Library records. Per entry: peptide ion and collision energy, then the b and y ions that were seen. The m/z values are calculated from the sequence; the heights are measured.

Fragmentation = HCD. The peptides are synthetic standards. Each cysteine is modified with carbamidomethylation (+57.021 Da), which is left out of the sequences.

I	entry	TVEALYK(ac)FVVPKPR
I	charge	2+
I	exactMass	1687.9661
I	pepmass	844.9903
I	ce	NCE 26
#Mass  RelativeIntensity  Annotation
175.12  3  y1
201.12  18  b2
272.17  18  y2
330.17  15  b3
401.20  30  b4
497.32  100  y4
514.29  14  b5
588.35  10  y9++
596.39  47  y5
644.89  10  y10++
677.35  9  b6
680.41  17  y11++
695.46  27  y6
744.93  41  y12++
794.47  3  y13++
842.52  57  y7
847.46  14  b7
994.52  15  b8
1012.63  46  y8
1093.59  13  b9
1175.69  73  y9
1192.66  10  b10
1288.78  19  y10
1359.81  14  y11
1488.86  15  y12

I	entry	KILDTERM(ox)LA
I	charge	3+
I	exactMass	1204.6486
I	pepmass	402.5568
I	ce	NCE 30
#Mass  RelativeIntensity  Annotation
203.14  9  y2
235.65  2  b4++
242.19  14  b2
350.17  2  y3
355.27  14  b3
428.75  51  b7++
470.30  30  b4
502.27  100  b8++
506.28  18  y4
558.81  18  b9++
571.34  11  b5
635.32  10  y5
700.39  2  b6
736.37  2  y6
851.39  2  y7
1003.52  2  b8

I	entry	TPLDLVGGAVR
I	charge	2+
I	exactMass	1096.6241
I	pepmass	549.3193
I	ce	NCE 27
#Mass  RelativeIntensity  Annotation
175.12  8  y1
199.11  34  b2
274.19  2  y2
312.19  21  b3
336.21  1  y7++
345.22  2  y3
402.25  13  y4
427.22  38  b4
450.27  4  y9++
459.27  97  y5
498.80  100  y10++
540.30  49  b5
558.34  70  y6
639.37  10  b6
671.42  31  y7
696.39  1  b7
786.45  50  y8
824.45  1  b9
899.53  31  y9
996.58  3  y10

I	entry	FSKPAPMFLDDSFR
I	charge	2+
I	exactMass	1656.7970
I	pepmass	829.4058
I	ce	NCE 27
#Mass  RelativeIntensity  Annotation
175.12  2  y1
235.11  2  b2
363.20  8  b3
409.22  6  y3
460.26  2  b4
524.25  6  y4
531.29  6  b5
564.26  13  y9++
599.78  1  y10++
639.27  2  y5
648.31  11  y11++
712.36  24  y12++
752.36  2  y6
755.87  6  y13++
759.39  1  b7
899.43  4  y7
1030.47  3  y8
1127.52  32  y9
1134.57  2  b10
1198.56  8  y10
1249.59  3  b11
1295.61  100  y11

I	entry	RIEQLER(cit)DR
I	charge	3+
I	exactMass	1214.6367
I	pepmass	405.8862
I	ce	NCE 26
#Mass  RelativeIntensity  Annotation
175.12  21  y1
200.12  1  b3++
264.15  7  b4++
270.19  21  b2
290.15  20  y2
345.18  3  y5++
399.24  46  b3
447.23  28  y3
521.27  4  b8++
527.29  100  b4
530.28  4  y8++
576.27  44  y4
640.38  24  b5
689.36  11  y5
769.42  4  b6

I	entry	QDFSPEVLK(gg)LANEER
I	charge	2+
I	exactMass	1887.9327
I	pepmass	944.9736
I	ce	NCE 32
#Mass  RelativeIntensity  Annotation
175.12  12  y1
244.09  38  b2
304.16  17  y2
391.16  26  b3
433.20  3  y3
478.19  10  b4
543.80  3  y8++
547.25  20  y4
593.33  2  y9++
618.28  42  y5
704.29  2  b6
706.38  29  y11++
731.37  56  y6
749.90  5  y12++
803.36  2  b7
973.51  59  y7
1086.59  67  y8
1185.66  32  y9
1314.70  12  y10
1411.75  100  y11
1498.79  22  y12
1645.85  7  y13

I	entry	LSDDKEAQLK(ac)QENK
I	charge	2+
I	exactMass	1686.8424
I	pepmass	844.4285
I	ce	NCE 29
#Mass  RelativeIntensity  Annotation
147.11  7  y1
201.12  7  b2
261.16  54  y2
390.20  26  y3
431.18  11  b4
518.26  45  y4
559.27  17  b5
629.34  47  y10++
686.86  71  y11++
688.36  78  y5
744.37  38  y12++
759.35  14  b7
787.89  47  y13++
801.45  40  y6
887.41  29  b8
929.51  30  y7
1000.54  100  y8
1129.58  71  y9
1170.60  31  b10
1257.68  9  y10
1427.70  11  b12

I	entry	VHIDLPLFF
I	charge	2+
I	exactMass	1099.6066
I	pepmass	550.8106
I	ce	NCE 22
#Mass  RelativeIntensity  Annotation
166.09  33  y1
237.13  1  b2
313.15  49  y2
338.19  15  b6++
350.22  2  b3
394.74  5  b7++
465.25  2  b4
468.27  11  b8++
523.29  7  y4
578.33  25  b5
675.38  6  b6
788.47  100  b7
935.53  36  b8

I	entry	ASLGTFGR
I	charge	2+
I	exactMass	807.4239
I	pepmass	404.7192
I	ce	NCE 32
#Mass  RelativeIntensity  Annotation
159.08  14  b2
175.12  37  y1
232.14  7  y2
379.21  13  y3
480.26  19  y4
537.28  100  y5
650.36  35  y6
737.39  10  y7

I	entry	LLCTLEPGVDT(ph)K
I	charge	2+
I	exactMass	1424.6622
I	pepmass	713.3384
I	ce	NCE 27
#Mass  RelativeIntensity  Annotation
147.11  9  y1
227.18  31  b2
328.13  5  y2
387.21  26  b3
443.15  5  y3
488.25  13  b4
600.25  48  y10++
601.34  8  b5
656.80  8  y11++
696.30  100  y6
730.38  8  b6
825.34  28  y7
938.42  35  y8
1039.47  46  y9
1199.50  38  y10